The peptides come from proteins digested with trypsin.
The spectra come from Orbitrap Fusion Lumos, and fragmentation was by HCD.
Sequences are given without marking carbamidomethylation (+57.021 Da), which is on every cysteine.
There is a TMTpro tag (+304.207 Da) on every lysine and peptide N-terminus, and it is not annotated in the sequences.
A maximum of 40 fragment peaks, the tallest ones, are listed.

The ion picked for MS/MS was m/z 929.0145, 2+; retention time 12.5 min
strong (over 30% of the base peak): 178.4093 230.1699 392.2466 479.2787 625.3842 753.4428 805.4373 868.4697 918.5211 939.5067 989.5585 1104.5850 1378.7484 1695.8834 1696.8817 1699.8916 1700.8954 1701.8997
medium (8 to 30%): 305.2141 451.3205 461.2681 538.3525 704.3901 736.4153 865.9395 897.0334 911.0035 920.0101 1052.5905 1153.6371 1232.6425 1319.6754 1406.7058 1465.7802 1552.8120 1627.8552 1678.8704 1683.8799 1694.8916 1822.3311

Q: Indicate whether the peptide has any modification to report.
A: None.

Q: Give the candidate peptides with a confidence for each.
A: SSPQTLADQSSK - 99%

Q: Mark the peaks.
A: cleaved tag (305.21); b1 (392.25); y1 (451.32); b2-H2O (461.27); b2 (479.28); y2 (538.35); y3 (625.38); b4 (704.39); y4-NH3 (736.42); y4 (753.44); b5 (805.44); y5 (868.47); b6 (918.52); p-H2O++ (920.01); y6 (939.51); b7 (989.56); y7 (1052.59); b8 (1104.59); y8 (1153.64); b9 (1232.64); b10 (1319.68); y10 (1378.75); b11 (1406.71); y11 (1465.78)